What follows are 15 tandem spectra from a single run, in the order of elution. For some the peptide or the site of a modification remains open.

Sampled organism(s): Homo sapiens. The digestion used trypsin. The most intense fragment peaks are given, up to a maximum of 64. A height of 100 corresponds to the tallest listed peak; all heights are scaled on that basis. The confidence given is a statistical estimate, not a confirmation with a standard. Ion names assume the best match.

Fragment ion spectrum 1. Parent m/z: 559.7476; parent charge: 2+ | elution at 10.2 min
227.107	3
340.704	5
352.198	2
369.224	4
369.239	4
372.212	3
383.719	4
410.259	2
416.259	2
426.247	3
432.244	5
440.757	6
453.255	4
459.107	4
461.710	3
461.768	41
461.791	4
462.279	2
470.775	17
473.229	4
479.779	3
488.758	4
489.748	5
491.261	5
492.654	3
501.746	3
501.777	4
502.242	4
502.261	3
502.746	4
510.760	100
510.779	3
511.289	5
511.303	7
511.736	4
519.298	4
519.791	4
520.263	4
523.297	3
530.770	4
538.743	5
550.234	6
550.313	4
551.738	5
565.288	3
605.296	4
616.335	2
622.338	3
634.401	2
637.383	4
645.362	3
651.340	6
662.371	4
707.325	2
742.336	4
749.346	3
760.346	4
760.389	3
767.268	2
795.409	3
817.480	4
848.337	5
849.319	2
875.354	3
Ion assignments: [(227.107, "b2"), (352.198, "y3-NH3"), (369.224, "y3"), (510.760, "parent-H3PO4^2"), (523.297, "y5-H3PO4"), (550.234, "y4"), (749.346, "b8-H3PO4"), (875.354, "y8-NH3")]
Best candidate: EPGDVAT[+79.9663]PPR (confidence 0.99)
Taxon: Homo sapiens | Order not shown by the fragments: E1-P2, G3-A6, P8-R10

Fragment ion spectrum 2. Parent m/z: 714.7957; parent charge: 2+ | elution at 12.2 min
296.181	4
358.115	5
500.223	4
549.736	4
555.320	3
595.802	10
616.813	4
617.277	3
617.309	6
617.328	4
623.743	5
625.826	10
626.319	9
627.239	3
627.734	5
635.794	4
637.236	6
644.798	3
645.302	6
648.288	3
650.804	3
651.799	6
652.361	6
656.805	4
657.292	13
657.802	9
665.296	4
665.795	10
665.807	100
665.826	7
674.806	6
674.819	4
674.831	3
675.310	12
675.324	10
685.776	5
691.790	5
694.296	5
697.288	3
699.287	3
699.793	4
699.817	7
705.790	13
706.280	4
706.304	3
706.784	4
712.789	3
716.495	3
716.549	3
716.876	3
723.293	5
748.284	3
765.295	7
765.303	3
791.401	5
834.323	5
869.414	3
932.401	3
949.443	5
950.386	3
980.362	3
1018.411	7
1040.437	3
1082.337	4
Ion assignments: [(296.181, "b2-NH3"), (627.734, "b9^2"), (665.807, "parent-H3PO4^2"), (705.790, "parent-H2O^2"), (706.280, "parent-NH3^2"), (706.784, "parent-NH3^2 isotope"), (748.284, "y5-NH3"), (765.295, "y5"), (834.323, "y6-H3PO4"), (1018.411, "y8-H3PO4")]
Best candidate: RRSPS[+79.9663]PY[+79.9663]YSR (confidence 0.35); RRSPS[+79.9663]PYY[+79.9663]SR (confidence 0.25); RRS[+79.9663]PSPY[+79.9663]YSR (confidence 0.10); RRSPS[+79.9663]PYYS[+79.9663]R (confidence 0.10)
The site of the modification is ambiguous.

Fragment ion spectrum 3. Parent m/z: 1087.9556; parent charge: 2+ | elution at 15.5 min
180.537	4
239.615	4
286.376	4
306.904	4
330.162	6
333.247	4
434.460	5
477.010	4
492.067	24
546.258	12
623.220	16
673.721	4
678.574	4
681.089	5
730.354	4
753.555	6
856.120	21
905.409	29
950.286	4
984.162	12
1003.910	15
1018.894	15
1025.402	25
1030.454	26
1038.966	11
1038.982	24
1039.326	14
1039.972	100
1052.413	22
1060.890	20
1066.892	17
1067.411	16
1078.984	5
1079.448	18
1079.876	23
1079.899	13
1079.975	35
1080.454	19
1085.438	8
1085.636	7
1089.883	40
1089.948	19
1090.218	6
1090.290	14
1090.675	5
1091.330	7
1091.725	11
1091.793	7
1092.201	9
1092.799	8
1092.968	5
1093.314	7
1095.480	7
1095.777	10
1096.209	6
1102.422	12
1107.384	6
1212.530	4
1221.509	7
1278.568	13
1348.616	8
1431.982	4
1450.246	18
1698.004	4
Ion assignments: [(546.258, "y4"), (623.220, "b5"), (730.354, "y6"), (905.409, "y15^2"), (1025.402, "y8"), (1038.966, "parent-H3PO4^2"), (1079.448, "parent-NH3^2"), (1221.509, "y10-NH3"), (1278.568, "b11")]
Best candidate: YSDEQLNSGRQS[+79.9663]PSQNER (confidence 0.65); YSDEQLNSGRQSPS[+79.9663]QNER (confidence 0.20)
The site of the modification is ambiguous.
Taxon: Homo sapiens

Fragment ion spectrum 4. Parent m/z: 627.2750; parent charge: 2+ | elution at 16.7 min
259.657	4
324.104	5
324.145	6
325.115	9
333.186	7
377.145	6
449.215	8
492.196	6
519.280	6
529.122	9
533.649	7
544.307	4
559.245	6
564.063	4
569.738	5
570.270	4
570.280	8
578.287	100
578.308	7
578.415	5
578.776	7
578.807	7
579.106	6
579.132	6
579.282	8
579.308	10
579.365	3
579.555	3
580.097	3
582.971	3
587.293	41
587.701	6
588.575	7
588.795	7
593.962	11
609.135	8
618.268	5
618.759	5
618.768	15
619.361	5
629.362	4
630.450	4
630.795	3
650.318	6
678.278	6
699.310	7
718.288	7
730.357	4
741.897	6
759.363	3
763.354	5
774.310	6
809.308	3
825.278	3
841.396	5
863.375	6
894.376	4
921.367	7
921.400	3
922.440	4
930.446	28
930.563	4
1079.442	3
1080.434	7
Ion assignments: [(324.104, "b2"), (333.186, "y3"), (492.196, "b4"), (559.245, "y5-NH3"), (578.287, "parent-H3PO4^2"), (618.268, "parent-H2O^2"), (618.759, "parent-NH3^2"), (678.278, "b5"), (699.310, "internal-PAWNET"), (774.310, "b6-H2O"), (921.367, "b7"), (930.446, "y8"), (1079.442, "b9"), (1080.434, "y9-NH3")]
Best candidate: RS[+79.9663]PAWNETGR (confidence 0.99)
Taxon: Homo sapiens | Order not shown by the fragments: R1-S2, P3-A4, N6-E7, T8-G9

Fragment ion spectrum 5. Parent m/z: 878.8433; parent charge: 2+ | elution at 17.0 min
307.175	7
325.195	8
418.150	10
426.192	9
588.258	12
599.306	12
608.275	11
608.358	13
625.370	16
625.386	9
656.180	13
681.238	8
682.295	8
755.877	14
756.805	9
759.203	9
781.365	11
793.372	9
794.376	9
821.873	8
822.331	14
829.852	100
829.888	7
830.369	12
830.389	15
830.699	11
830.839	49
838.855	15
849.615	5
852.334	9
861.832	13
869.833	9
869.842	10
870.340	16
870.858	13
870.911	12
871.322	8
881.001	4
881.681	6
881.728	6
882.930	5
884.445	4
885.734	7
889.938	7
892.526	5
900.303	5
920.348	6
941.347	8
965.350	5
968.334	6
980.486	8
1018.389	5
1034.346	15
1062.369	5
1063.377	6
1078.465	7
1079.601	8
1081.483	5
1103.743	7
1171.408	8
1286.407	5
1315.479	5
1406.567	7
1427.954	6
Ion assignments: [(625.370, "y6"), (756.805, "b14-H3PO4^2"), (829.852, "parent-H3PO4^2"), (869.833, "parent-H2O^2"), (870.340, "parent-NH3^2"), (980.486, "y10-H3PO4"), (1034.346, "b9-H3PO4"), (1078.465, "y10"), (1286.407, "b11")]
Best candidate: T[+79.9663]HSLC[+57.0215]NGDS[+79.9663]PGPVQK (confidence 0.55); T[+79.9663]HS[+79.9663]LC[+57.0215]NGDSPGPVQK (confidence 0.20); THS[+79.9663]LC[+57.0215]NGDS[+79.9663]PGPVQK (confidence 0.15)
The site of the modification is ambiguous.
Taxon: Homo sapiens

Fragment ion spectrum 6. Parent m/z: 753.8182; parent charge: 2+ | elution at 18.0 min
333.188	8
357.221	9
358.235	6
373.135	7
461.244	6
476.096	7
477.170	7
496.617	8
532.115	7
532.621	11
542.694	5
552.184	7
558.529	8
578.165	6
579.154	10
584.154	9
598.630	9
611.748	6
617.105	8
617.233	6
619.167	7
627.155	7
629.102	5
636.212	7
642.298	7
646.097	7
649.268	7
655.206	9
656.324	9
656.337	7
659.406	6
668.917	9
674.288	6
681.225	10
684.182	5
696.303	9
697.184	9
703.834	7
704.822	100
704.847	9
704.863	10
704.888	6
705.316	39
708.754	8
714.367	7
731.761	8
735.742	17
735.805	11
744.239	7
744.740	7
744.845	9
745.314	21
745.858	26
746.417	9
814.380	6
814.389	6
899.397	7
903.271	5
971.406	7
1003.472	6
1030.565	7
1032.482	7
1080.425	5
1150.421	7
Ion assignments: [(357.221, "b3"), (477.170, "y3"), (704.822, "parent-H3PO4^2"), (745.314, "parent-NH3^2"), (814.389, "b7"), (1150.421, "y9")]
Best candidate: SIRPDNMSEY[+79.9663]SK (confidence 0.80); SIRPDNMS[+79.9663]EYSK (confidence 0.05)
The site of the modification is ambiguous.

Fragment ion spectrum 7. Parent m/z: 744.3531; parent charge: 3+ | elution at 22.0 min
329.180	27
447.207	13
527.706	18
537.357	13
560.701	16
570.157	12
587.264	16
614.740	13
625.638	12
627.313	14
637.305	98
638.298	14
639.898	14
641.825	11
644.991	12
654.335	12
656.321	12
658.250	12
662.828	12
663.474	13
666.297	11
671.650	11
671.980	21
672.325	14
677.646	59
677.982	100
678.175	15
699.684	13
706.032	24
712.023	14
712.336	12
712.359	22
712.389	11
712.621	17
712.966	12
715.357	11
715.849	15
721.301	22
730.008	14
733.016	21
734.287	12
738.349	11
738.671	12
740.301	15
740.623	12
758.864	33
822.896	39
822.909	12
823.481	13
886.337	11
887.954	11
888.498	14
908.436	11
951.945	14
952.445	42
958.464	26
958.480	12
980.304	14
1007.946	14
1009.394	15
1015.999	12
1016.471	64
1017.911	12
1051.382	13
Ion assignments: [(329.180, "b3"), (587.264, "b5"), (627.313, "b11^2"), (637.305, "y13^2"), (662.828, "b12^2"), (677.646, "y19^3"), (677.982, "y19^3 isotope"), (712.359, "b13^2"), (715.357, "y14^2"), (721.301, "y7"), (738.349, "parent-H2O^3"), (738.671, "parent-NH3^3"), (758.864, "y15^2"), (822.896, "y16^2"), (951.945, "y18^2"), (958.464, "b8")]
Best candidate: SLQEEQSRPPTAVSS[+79.9663]PGGPAR (confidence 0.85)
Taxon: Homo sapiens | Order not shown by the fragments: S1-L2, P9-T11, S15-R21

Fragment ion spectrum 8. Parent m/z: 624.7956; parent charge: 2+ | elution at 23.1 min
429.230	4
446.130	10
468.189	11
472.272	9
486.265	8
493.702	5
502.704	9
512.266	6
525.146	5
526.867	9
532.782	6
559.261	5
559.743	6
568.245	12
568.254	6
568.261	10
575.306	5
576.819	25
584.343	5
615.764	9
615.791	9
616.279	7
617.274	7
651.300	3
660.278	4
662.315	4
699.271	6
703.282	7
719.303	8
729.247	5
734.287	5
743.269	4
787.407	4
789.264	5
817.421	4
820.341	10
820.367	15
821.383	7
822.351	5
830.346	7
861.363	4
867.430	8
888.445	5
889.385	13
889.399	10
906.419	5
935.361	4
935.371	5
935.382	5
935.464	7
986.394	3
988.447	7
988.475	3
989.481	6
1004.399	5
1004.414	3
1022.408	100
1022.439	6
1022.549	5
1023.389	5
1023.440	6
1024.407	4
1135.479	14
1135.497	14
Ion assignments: [(429.230, "b4"), (446.130, "internal-TY[+79.9663]T"), (468.189, "y7^2"), (502.704, "y8-H2O^2"), (512.266, "b5-H2O"), (559.743, "y9-NH3^2"), (568.254, "y9^2"), (615.791, "parent-H2O^2"), (616.279, "parent-NH3^2"), (719.303, "y5"), (820.341, "y6"), (935.371, "y7"), (1004.399, "y8-H2O"), (1022.408, "y8"), (1135.497, "y9")]
Best candidate: ILSDTY[+79.9663]TVEK (confidence 0.99)
Taxon: Homo sapiens | Order not shown by the fragments: Y6-K10

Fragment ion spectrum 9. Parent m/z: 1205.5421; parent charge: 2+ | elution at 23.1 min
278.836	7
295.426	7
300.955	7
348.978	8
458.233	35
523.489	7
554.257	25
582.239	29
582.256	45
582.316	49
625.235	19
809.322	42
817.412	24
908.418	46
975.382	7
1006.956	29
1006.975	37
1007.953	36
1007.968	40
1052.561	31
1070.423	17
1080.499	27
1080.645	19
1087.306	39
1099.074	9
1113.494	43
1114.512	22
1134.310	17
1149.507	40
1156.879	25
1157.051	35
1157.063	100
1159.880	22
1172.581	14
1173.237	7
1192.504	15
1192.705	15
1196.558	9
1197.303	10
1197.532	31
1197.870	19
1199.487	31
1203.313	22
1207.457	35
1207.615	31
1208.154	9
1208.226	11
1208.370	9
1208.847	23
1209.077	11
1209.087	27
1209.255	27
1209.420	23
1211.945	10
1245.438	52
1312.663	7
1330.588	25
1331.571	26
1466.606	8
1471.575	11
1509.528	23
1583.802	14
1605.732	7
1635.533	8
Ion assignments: [(458.233, "y4"), (554.257, "a7"), (582.256, "b7"), (625.235, "y5"), (809.322, "y7"), (817.412, "y18-H3PO4^2"), (908.418, "b11"), (1006.956, "y21^2"), (1080.499, "b13"), (1330.588, "y13")]
Best candidate: GGAPDPSPGATATPGAPAQPSS[+79.9663]PDAR (confidence 0.85); GGAPDPSPGATATPGAPAQPS[+79.9663]SPDAR (confidence 0.05)
The site of the modification is ambiguous.
Taxon: Homo sapiens | Order not shown by the fragments: G1-D5, P6-S7, P8-T11, A12-T13, P14-Q19, P20-S21, P23-R26

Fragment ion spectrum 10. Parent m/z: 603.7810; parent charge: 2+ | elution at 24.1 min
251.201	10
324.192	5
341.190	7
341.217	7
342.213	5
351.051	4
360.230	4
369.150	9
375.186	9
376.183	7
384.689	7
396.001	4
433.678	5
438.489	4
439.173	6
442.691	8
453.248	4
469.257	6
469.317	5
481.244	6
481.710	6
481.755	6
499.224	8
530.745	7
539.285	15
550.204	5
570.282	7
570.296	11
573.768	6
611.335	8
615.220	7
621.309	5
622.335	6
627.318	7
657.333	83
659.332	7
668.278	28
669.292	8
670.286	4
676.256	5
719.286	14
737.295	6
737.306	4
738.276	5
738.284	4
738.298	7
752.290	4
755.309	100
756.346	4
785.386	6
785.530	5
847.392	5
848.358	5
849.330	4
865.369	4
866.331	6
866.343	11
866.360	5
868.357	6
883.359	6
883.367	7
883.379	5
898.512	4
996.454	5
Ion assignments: [(324.192, "b3"), (341.190, "y3-H3PO4"), (341.217, "internal-VLQ"), (369.150, "y6-H2O^2"), (433.678, "y7-NH3^2"), (439.173, "y3"), (469.257, "y4-H3PO4"), (539.285, "b5"), (550.204, "y4-NH3"), (570.296, "y5-H3PO4"), (657.333, "y6-H3PO4"), (668.278, "y5"), (737.295, "y6-H2O"), (738.284, "y6-NH3"), (755.309, "y6"), (785.386, "y7-H3PO4"), (865.369, "y7-H2O"), (866.343, "y7-NH3"), (883.367, "y7"), (996.454, "y8")]
Best candidate: [-17.0265]-QVLQSTQS[+79.9663]PR (confidence 0.99)
Taxon: Homo sapiens | Order not shown by the fragments: Q1-V2, T6-Q7, S8-R10

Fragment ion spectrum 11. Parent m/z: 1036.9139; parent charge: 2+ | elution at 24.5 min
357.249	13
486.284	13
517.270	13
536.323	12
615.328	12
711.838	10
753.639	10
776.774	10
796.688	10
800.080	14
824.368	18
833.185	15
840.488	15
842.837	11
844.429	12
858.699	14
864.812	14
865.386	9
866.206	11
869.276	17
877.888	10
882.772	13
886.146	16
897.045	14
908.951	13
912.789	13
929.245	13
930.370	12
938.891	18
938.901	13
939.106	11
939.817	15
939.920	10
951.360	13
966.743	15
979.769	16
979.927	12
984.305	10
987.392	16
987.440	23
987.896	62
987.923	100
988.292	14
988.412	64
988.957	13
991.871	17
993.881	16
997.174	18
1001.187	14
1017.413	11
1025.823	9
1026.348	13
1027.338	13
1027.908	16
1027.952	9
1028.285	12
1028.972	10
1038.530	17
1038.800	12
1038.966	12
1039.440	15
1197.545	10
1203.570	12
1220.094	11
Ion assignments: [(357.249, "y3"), (486.284, "y4"), (615.328, "y5"), (842.837, "y13^2"), (987.392, "y7"), (987.923, "parent-H3PO4^2"), (988.412, "b10-H3PO4"), (1027.908, "parent-H2O^2")]
Best candidate: TASETRSEGS[+79.9663]EY[+79.9663]EEIPK (confidence 0.20); TASETRS[+79.9663]EGSEY[+79.9663]EEIPK (confidence 0.10); T[+79.9663]ASETRSEGSEY[+79.9663]EEIPK (confidence 0.10); TAS[+79.9663]ETRSEGSEY[+79.9663]EEIPK (confidence 0.10)
The site of the modification is ambiguous.

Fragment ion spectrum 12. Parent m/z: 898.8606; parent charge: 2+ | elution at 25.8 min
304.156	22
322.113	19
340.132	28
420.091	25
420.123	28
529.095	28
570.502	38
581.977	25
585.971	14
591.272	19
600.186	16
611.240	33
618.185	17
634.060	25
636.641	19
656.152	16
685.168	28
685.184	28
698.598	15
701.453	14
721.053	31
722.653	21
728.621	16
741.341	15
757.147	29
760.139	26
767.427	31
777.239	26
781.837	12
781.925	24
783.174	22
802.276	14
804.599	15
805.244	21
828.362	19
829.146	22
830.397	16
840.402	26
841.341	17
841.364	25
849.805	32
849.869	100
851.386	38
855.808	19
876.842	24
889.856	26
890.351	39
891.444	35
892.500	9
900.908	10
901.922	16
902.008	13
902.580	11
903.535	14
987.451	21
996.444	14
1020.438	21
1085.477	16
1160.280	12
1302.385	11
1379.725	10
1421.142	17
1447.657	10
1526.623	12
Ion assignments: [(304.156, "y2"), (322.113, "b3-H3PO4"), (420.091, "b3"), (600.186, "b5-H2O"), (618.185, "b5"), (802.276, "b7"), (841.341, "y14^2"), (849.869, "parent-H3PO4^2"), (889.856, "parent-H2O^2"), (890.351, "parent-NH3^2"), (1526.623, "y13-H2O")]
Best candidate: DHS[+79.9663]PTPSVFNSDEER (confidence 0.85)
Taxon: Homo sapiens | Order not shown by the fragments: H2-S3, P4-T5, P6-S7, V8-E13, E14-R15

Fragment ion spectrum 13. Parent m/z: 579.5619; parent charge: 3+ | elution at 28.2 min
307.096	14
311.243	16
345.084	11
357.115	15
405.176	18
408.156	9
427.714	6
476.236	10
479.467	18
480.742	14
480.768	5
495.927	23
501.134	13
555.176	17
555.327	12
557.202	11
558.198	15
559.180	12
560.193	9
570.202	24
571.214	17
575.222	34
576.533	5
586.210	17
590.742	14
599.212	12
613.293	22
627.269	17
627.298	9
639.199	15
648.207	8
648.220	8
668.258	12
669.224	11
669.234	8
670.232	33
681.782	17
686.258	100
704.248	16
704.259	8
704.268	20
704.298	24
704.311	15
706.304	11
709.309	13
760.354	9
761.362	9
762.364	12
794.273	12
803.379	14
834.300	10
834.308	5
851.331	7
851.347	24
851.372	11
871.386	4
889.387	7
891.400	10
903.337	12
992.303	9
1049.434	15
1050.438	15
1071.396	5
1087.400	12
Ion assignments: [(357.115, "b2"), (476.236, "y4"), (557.202, "b4"), (590.742, "y9^2"), (613.293, "y5"), (670.232, "b5-H2O"), (681.782, "y11-H2O^2"), (760.354, "y6"), (871.386, "y7-H2O"), (889.387, "y7"), (1049.434, "y8"), (1050.438, "y8 isotope")]
Best candidate: LY[+79.9663]EAMC[+57.0215]EFHEAEK (confidence 0.99)
Taxon: Homo sapiens | Order not shown by the fragments: L1-Y2, E3-A4, E10-K13

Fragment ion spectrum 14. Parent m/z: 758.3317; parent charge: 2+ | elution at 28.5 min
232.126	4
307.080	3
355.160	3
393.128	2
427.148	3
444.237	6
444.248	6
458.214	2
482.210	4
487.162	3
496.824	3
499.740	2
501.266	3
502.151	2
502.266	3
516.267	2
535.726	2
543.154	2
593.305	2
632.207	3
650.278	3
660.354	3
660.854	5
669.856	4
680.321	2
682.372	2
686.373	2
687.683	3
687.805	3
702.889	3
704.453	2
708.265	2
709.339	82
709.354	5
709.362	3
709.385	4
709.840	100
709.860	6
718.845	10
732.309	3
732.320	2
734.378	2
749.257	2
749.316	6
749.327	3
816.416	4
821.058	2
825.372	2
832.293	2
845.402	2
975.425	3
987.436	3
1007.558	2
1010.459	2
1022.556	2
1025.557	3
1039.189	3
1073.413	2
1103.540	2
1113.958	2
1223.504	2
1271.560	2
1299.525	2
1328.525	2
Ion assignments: [(307.080, "b2-NH3"), (393.128, "b3-H3PO4"), (444.248, "y4"), (686.373, "y6"), (709.339, "parent-H3PO4^2"), (732.309, "b6-H3PO4"), (749.327, "parent-H2O^2"), (845.402, "b7-H3PO4"), (1007.558, "y9-H2O"), (1025.557, "y9"), (1271.560, "b11-H3PO4")]
Best candidate: S[+79.9663]RS[+79.9663]PLELEPEAK (confidence 0.90)
Taxon: Homo sapiens | Order not shown by the fragments: S1-S3, P4-E6, L7-E8, P9-K12

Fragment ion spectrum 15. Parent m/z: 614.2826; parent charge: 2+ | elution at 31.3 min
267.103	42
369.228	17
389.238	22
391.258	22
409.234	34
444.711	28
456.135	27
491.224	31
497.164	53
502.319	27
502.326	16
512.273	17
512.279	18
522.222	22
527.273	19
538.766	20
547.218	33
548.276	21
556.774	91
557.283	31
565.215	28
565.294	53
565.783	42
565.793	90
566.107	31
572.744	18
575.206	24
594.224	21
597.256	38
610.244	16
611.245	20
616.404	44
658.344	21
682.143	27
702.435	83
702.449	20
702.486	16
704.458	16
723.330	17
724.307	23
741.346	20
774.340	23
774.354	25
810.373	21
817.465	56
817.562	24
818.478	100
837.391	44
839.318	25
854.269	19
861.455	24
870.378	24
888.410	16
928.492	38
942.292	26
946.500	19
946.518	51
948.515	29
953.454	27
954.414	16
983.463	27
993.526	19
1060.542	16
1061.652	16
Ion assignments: [(389.238, "y3"), (409.234, "y7^2"), (502.326, "y4"), (565.294, "parent-H3PO4^2"), (702.435, "y6"), (741.346, "b7-H3PO4"), (817.465, "y7"), (839.318, "b7"), (928.492, "y8-H2O"), (946.518, "y8"), (983.463, "b9-H3PO4"), (1060.542, "y9")]
Best candidate: S[+79.9663]NEDSLILEK (confidence 0.99)
Taxon: Homo sapiens | Order not shown by the fragments: S5-L6, L8-K10